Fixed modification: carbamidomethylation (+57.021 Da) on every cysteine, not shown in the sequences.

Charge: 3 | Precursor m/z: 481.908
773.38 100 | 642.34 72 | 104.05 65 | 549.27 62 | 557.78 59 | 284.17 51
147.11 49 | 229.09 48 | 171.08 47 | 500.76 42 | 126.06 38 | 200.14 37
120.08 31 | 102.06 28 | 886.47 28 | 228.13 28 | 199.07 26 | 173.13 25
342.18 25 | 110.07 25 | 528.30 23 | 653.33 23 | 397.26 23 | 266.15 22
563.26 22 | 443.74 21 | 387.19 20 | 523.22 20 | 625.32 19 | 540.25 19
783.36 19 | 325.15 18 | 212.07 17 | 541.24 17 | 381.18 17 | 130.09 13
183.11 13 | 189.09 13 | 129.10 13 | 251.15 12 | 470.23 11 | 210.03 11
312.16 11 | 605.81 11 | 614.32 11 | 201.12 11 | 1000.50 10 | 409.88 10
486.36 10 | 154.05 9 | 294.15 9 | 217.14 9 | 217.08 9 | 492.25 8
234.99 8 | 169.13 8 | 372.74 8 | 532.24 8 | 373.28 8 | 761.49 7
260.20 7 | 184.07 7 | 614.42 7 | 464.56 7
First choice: ESLNNLMNMLHK
Chance of being right: 99%
Next best: none
Formula: C60H102N18O19S2; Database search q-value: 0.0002; Protein match: Unc-54 (WBGene00117763, A0A2A6B7G8); Location: 664-675; Observed mass: 1442.702 Da
Explained peaks: y6 = 773.38, y5 = 642.34, immonium M = 104.05, y9-NH3++ = 549.27, y9++ = 557.78, y2 = 284.17, y1 = 147.11, int NN = 229.09, y8++ = 500.76, int LN-CO = 200.14, a1 = 102.06, y7 = 886.47, int LN = 228.13, b2-H2O = 199.07, int SL-CO = 173.13, int LNN = 342.18, immonium H = 110.07, y4 = 528.30, b6-H2O = 653.33, y3 = 397.26, y7++ = 443.74, y6++ = 387.19, y5-NH3 = 625.32, b5-H2O = 540.25, y1-NH3 = 130.09, int SL-H2O = 183.11, a2 = 189.09, y1-H2O = 129.10, int LH = 251.15, b3-H2O = 312.16, y10-NH3++ = 605.81, y10++ = 614.32, int SL = 201.12, y8 = 1000.50, y10+++ = 409.88, b2 = 217.08, y8-NH3++ = 492.25

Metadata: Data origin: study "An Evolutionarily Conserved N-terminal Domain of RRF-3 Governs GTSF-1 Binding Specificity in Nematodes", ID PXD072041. Organisms in this study: Caenorhabditis briggsae and Pristionchus pacificus. Proteolysis was carried out with trypsin. Setup: Q Exactive Plus, HCD.